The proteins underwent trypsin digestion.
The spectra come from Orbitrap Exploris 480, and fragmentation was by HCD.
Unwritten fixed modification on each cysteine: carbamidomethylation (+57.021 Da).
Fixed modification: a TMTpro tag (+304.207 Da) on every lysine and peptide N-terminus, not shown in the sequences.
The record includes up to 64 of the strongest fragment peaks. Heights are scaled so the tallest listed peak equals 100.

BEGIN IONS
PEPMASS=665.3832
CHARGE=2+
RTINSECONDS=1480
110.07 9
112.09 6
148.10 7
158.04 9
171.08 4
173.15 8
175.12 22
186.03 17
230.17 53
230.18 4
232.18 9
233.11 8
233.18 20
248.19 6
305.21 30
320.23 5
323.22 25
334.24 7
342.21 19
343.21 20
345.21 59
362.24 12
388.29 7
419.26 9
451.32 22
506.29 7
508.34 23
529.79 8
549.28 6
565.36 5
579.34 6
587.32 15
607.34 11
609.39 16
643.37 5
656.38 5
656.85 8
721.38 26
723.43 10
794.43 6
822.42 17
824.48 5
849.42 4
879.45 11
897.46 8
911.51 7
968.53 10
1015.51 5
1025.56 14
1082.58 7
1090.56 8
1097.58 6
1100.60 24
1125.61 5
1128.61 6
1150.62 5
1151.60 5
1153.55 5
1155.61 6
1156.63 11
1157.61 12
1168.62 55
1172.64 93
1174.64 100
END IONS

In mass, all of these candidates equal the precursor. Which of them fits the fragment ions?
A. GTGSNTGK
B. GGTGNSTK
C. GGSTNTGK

C, sequence GGSTNTGK.

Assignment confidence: secure, 99%
Fragment annotation:
451.32: y1
508.34: y2
609.39: y3
723.43: y4
824.48: y5
911.51: y6
968.53: y7
362.24: b1
419.26: b2
506.29: b3
607.34: b4
721.38: b5
822.42: b6
879.45: b7
334.24: a1
579.34: a4
794.43: a6
656.38: precursor-H2O(2+)
305.21: whole tag